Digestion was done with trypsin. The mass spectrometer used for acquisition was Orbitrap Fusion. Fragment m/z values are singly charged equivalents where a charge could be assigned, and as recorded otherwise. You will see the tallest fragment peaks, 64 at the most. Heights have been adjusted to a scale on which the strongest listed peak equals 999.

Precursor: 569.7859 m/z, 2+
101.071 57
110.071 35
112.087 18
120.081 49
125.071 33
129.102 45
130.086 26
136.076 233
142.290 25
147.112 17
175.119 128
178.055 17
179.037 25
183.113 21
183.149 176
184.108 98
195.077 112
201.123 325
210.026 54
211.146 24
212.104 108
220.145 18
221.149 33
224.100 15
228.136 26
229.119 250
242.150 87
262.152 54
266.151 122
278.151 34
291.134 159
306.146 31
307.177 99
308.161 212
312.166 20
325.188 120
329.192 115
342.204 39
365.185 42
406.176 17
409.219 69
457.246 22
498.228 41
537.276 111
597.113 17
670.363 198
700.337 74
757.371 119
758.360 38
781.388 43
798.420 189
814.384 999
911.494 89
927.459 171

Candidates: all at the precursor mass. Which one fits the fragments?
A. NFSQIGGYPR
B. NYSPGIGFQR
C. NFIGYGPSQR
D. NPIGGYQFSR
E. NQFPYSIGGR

Final answer: D, NPIGGYQFSR.

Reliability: confident
Fragment annotation: 101.071 Q immonium | 112.087 R-17 immonium | 120.081 F immonium | 136.076 Y immonium | 175.119 y1 | 183.149 internal PI-28 | 184.108 a2 | 195.077 b2-17 | 211.146 internal PI | 212.104 b2 | 228.136 internal IGG | 262.152 y2 | 307.177 b3-18 | 308.161 b3-17 | 325.188 b3 | 365.185 b4-17 | 409.219 y3 | 537.276 y4 | 700.337 y5 | 757.371 y6 | 814.384 y7 | 927.459 y8